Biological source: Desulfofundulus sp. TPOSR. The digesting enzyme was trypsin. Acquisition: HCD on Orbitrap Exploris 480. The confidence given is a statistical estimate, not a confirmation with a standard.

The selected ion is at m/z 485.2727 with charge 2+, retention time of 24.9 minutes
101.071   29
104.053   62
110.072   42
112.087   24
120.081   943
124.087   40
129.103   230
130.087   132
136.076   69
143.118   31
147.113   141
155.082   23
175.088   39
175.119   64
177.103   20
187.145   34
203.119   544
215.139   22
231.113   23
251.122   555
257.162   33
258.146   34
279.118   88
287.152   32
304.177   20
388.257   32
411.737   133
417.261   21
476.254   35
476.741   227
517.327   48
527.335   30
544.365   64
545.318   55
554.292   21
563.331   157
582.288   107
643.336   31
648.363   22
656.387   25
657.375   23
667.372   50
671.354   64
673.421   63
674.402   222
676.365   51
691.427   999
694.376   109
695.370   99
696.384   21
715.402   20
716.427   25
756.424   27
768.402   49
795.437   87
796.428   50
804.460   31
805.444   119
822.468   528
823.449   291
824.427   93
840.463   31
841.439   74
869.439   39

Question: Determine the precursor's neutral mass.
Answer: 968.531 Da; that is (m/z − 1.00728) times 2.

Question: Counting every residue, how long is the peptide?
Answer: Residues: 7.

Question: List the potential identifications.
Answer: FMFRLQK
Assignment confidence: 0.99
Close rivals: nothing close

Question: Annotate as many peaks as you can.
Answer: {"101.071": "immonium Q", "104.053": "immonium M", "112.087": "immonium R-NH3", "120.081": "immonium F", "129.103": "y1-H2O", "130.087": "y1-NH3", "147.113": "y1", "251.122": "a2", "257.162": "y2-H2O", "258.146": "y2-NH3", "279.118": "b2", "304.177": "int FR", "388.257": "y3", "411.737": "y6++", "417.261": "int FRL", "527.335": "y4-NH3", "545.318": "int FRLQ", "554.292": "a4", "582.288": "b4", "667.372": "a5", "674.402": "y5-NH3", "691.427": "y5", "695.370": "b5", "805.444": "y6-NH3", "822.468": "y6"}

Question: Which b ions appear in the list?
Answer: b2, b4 and b5.

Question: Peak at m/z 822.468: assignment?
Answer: The ion y6 accounts for m/z 822.468: the last 6 residues (MFRLQK), charge 1+.